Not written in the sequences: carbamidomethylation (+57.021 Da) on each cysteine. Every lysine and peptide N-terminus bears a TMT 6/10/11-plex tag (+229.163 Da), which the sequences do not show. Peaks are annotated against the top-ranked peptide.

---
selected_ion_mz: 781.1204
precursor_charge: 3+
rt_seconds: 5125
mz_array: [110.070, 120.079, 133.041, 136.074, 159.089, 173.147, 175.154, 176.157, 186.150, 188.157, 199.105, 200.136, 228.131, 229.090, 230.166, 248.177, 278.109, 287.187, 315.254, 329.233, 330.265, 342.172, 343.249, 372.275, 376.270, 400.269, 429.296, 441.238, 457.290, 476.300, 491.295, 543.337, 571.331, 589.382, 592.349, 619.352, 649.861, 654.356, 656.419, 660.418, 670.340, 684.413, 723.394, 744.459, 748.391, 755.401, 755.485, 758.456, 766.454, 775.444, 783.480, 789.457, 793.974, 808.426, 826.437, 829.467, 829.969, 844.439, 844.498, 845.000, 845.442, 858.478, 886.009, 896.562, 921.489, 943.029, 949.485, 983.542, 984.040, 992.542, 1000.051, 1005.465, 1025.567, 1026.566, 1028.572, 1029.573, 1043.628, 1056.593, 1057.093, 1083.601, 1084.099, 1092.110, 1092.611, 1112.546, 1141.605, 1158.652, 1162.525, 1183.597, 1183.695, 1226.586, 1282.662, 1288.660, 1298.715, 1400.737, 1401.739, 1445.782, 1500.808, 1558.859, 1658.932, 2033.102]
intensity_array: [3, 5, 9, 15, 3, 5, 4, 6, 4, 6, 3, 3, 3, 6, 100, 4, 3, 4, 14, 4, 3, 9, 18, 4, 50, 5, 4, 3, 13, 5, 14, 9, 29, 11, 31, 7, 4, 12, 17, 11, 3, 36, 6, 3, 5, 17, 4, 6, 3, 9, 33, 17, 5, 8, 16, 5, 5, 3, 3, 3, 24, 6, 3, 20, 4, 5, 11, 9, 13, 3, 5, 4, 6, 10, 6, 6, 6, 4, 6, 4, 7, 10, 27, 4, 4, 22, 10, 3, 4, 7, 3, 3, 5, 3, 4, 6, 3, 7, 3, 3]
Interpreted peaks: 376.270 -> y1 +K; 491.295 -> y2 +D; 654.356 -> y3 +Y; 755.401 -> y4 +T; 826.437 -> y5 +A; 1183.695 -> y6 +K; 592.349 -> y6^2+; 1298.715 -> y7 +D; 649.861 -> y7^2+; 1445.782 -> y8 +F; 723.394 -> y8^2+; 1558.859 -> y9 +L; 829.467 -> y10^2+ +V; 886.009 -> y11^2+ +L; 943.029 -> y12^2+ +N; 1000.051 -> y13^2+ +N; 343.249 -> b1 +L; 457.290 -> b2 +N; 571.331 -> b3 +N; 684.413 -> b4 +L; 783.480 -> b5 +V; 896.562 -> b6 +L; 1043.628 -> b7 +F; 1158.652 -> b8 +D; 758.456 -> b9^2+ +K; 793.974 -> b10^2+ +A; 844.498 -> b11^2+ +T; 983.542 -> b13^2+ +YD; 808.426 -> y5-H2O; 766.454 -> b5-NH3; 315.254 -> a1; 429.296 -> a2; 543.337 -> a3; 656.419 -> a4; 755.485 -> a5; 775.444 -> precursor-NH3^3+; 200.136 -> internal-NL-CO; 228.131 -> internal-NL; 229.090 -> internal-NN; 342.172 -> internal-NNL; 441.238 -> internal-NNLV; 120.079 -> immonium F; 136.074 -> immonium Y; 230.166 -> whole tag; 829.969 -> y10^2+ M+1; 845.000 -> b11^2+ M+1; 984.040 -> b13^2+ M+1
Sequences that fit:
  LNNLVLFDKATYDK (99%)
Modified residues: only the fixed ones | Molecular formula: C100[13C]12H180N21[15N]3O29 | Monoisotopic mass: 2340.3662 Da | Matched intensity: 66% | Backbone bonds with an ion: 13 of 13 | Measured neutral mass: 2340.339 Da | Order taken from the database: none
Looks chimeric with: VFLAECYNLCPEQDK (3+), giving 476.300 -> b2; 589.382 -> b3; 619.352 -> y3; 660.418 -> b4; 748.391 -> y4; 789.457 -> b5; 845.442 -> y5; 949.485 -> b6; 1005.465 -> y6; 1112.546 -> b7; 1226.586 -> b8

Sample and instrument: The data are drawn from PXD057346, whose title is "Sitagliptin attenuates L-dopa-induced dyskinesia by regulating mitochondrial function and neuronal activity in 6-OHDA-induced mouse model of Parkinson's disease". The sample comes from Mus musculus. Conditions of this sample: run type: fraction series; material: striatum; mixed conditions: vehicle + L-dopa and sitagliptin + L-dopa; fraction: fraction 03. Proteins were cut into peptides with trypsin. Instrument used: Orbitrap Exploris 240. Fragmentation used: HCD.